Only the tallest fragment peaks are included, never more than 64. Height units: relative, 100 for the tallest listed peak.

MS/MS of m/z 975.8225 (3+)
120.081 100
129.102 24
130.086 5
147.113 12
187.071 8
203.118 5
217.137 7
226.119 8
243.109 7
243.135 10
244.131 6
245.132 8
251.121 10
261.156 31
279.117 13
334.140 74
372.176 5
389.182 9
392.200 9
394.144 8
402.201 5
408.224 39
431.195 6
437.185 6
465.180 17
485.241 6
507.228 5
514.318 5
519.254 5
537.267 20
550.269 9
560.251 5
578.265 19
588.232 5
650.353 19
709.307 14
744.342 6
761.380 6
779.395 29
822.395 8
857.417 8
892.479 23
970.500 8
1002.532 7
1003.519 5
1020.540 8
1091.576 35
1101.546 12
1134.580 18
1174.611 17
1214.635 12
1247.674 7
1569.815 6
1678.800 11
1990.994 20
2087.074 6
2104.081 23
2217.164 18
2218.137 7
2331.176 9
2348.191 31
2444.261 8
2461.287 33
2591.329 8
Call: ADFMLMILRPTMEELNQIELEFNK (confidence 99%)
Mods: none; Chemical formula: C130H209N31O39S3; Calculated mass: 2924.4486 Da; Precursor mass error: -1.0 ppm; Intensity explained: 88%; Taxon: Bacillus subtilis; Precursor neutral mass: 2924.446 Da
Ions assigned:
147.113 → y1
261.156 → y2
408.224 → y3
537.267 → y4
650.353 → y5
779.395 → y6
892.479 → y7
1020.540 → y8
1134.580 → y9
1247.674 → y10
1990.994 → y16
2104.081 → y17
2217.164 → y18
2348.191 → y19
1174.611 → y19²⁺
2461.287 → y20
187.071 → b2
334.140 → b3
465.180 → b4
578.265 → b5
709.307 → b6
822.395 → b7
1091.576 → b9
1678.800 → b14
129.102 → y1-H2O
130.086 → y1-NH3
244.131 → y2-NH3
519.254 → y4-H2O
761.380 → y6-H2O
1002.532 → y8-H2O
1003.519 → y8-NH3
2331.176 → y19-NH3
2444.261 → y20-NH3
560.251 → b5-H2O
437.185 → a4
550.269 → a5
217.137 → int(ML-CO)
243.109 → int(NQ)
243.135 → int(EL)
245.132 → int(ML)
251.121 → int(FM-CO)
279.117 → int(FM)
372.176 → int(EEL)
392.200 → int(FML)
394.144 → int(DFM)
507.228 → int(DFML)
514.318 → int(MILR)
588.232 → int(PTMEE)
120.081 → imm F

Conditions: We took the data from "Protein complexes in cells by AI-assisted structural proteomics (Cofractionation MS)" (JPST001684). The sample was taken from Bacillus subtilis subsp. subtilis str. 168. Conditions of this sample: strain: 168. Proteins were cut into peptides with trypsin. Spectra from Q Exactive.